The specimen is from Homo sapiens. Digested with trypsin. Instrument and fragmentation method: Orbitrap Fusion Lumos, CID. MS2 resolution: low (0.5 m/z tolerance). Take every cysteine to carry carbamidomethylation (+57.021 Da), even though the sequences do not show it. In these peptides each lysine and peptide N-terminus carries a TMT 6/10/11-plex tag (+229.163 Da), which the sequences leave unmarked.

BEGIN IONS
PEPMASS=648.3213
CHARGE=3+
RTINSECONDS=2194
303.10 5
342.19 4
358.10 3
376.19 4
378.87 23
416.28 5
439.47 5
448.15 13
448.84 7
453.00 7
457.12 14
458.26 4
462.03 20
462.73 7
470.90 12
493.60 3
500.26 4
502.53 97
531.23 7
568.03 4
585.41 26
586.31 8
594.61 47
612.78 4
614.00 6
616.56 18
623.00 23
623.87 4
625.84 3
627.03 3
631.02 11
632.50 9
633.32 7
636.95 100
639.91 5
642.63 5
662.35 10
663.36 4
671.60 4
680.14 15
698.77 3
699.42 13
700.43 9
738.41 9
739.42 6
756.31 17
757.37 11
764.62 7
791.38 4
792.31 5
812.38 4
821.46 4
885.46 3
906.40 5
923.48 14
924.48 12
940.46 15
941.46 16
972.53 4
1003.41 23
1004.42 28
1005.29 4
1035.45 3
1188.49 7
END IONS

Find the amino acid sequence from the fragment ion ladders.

The neutral mass of the precursor (m/z 648.3213, 3+) is 1941.942 Da.

Reading from the C-terminal end, the y series starts at water plus a proton (19.018):
y2 303.10: +284.08 = tentatively F + H, or H + M(+15.99), or Q + R, order unknown
y3 416.28: +113.18 = L/I
y4 531.23: +114.95 = D
y5 662.35: +131.12 = M
y6 791.38: +129.03 = E
y7 906.40: +115.02 = D
y8 1003.41: +97.01 = P
From the final y ion to the whole peptide (MH+): 939.54 = unidentified residues

Stepping through the b ions from the N-terminus, beginning from a proton (1.007):
b1 358.10: +357.09 = Q with the terminal +229.16
b2 457.12: +99.02 = V
b3 585.41: +128.29 = Q
b4 699.42: +114.01 = N
b5 756.31: +56.89 = G
b7 940.46: +184.15 = tentatively A + L/I, or P + S, order unknown

These singly charged ions give only part of the sequence: QVQNG(184.15 Da)PDEMDL(284.08 Da). Any L could be I.

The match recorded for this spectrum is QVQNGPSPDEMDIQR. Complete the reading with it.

- PS: calculated 184.085, observed 184.15
- QR: calculated 284.160, observed 284.08
Peptide mass: 1941.942 Da (calculated).

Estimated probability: 99%
Fragment annotation: [(303.10, "y2"), (358.10, "b1"), (378.87, "b5(2+)"), (416.28, "y3"), (457.12, "b2"), (458.26, "b2 13C"), (470.90, "b7(2+)"), (502.53, "y8(2+)"), (531.23, "y4"), (585.41, "b3"), (586.31, "b3 13C"), (594.61, "y10(2+)"), (623.00, "y11(2+)"), (632.50, "b10-H2O(2+)"), (662.35, "y5"), (663.36, "y5 13C"), (680.14, "y12(2+)"), (699.42, "b4"), (738.41, "b5-H2O"), (756.31, "b5"), (791.38, "y6"), (906.40, "y7"), (923.48, "b7-NH3"), (940.46, "b7"), (1003.41, "y8")]